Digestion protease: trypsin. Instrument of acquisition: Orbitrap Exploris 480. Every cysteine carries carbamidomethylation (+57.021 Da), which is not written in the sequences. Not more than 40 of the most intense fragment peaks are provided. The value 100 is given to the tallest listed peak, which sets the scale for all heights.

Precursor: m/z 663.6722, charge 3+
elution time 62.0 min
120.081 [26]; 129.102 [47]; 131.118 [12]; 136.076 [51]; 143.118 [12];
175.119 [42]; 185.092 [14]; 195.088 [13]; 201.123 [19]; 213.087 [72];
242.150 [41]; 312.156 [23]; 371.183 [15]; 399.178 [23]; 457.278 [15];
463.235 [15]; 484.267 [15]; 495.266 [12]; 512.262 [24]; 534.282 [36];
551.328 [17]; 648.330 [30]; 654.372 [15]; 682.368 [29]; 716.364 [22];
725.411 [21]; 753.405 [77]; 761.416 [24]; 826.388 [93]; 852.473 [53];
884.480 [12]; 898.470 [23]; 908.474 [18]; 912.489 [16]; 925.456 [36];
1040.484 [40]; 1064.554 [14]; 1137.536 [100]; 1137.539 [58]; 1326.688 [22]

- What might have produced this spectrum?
    GFGHIGIAVPDVYEACKR - 99%

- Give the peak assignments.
  120.081 (F immonium), 136.076 (Y immonium), 175.119 (y1), 185.092 (int(PD-CO)), 195.088 (int(GH)), 213.087 (int(PD)), 242.150 (int(GIA)), 312.156 (int(VPD)), 371.183 (a4), 399.178 (b4), 463.235 (y7++), 484.267 (a5), 512.262 (b5), 534.282 (y4), 654.372 (a7), 682.368 (b7), 725.411 (a8), 753.405 (b8), 826.388 (y6), 852.473 (b9), 925.456 (y7), 1040.484 (y8), 1064.554 (b11), 1137.536 (y9), 1326.688 (b13)

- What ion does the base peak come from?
  m/z 1137.536 is due to y9, that is, the last 9 residues (PDVYEACKR), charge 1+.